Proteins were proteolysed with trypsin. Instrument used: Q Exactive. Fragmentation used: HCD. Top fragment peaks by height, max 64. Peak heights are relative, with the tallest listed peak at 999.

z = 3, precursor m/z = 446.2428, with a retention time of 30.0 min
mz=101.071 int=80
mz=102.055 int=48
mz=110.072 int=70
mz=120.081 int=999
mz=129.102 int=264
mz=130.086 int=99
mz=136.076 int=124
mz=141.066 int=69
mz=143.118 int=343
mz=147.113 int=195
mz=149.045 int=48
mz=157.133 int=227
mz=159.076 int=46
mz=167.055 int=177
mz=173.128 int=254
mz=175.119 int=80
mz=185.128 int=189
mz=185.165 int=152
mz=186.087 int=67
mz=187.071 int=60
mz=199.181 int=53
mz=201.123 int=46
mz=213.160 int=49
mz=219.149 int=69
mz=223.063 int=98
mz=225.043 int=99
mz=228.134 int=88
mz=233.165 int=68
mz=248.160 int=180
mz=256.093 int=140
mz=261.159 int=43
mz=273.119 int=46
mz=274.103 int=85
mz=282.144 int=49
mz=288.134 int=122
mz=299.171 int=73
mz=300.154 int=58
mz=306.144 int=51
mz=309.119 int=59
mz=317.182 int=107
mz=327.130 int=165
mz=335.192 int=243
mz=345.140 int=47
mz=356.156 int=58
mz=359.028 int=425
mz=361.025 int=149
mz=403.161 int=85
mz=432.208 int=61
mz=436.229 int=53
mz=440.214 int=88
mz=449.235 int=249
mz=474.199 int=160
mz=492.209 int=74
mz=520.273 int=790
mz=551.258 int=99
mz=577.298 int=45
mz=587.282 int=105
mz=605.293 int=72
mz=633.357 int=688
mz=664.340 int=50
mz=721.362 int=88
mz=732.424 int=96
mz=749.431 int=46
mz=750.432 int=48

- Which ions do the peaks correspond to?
  y1 147.113; y2 248.160; y3 335.192; y4 449.235; y5 520.273; y6 633.357; y6++ 317.182; y7 732.424; b2 185.128; b3 300.154; b6 605.293; y1-H2O 129.102; y1-NH3 130.086; y4-NH3 432.208; b3-H2O 282.144; b5-H2O 440.214; b6-H2O 587.282; a2 157.133; a6 577.298; internal GT-H2O 141.066; internal GT 159.076; internal VI-CO 185.165; internal AN 186.087; internal AD 187.071; internal VI 213.160; internal DGT-H2O 256.093; internal ANS 273.119; internal DGT 274.103; internal GTF-H2O 288.134; internal IAN 299.171; internal GTF 306.144; internal ADGT 345.140; immonium F 120.081

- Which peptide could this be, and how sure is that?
  IADGTFVIANSTK
Chance of being right: 0.99

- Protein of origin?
  Periplasmic sugar-binding protein (rbsB, B5Y8T2, Coprothermobacter proteolyticus), residues 186 to 198.

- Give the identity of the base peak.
  You are looking at immonium F at m/z 120.081, which corresponds to the immonium ion of phenylalanine.

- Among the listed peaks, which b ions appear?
  b2, b3 and b6.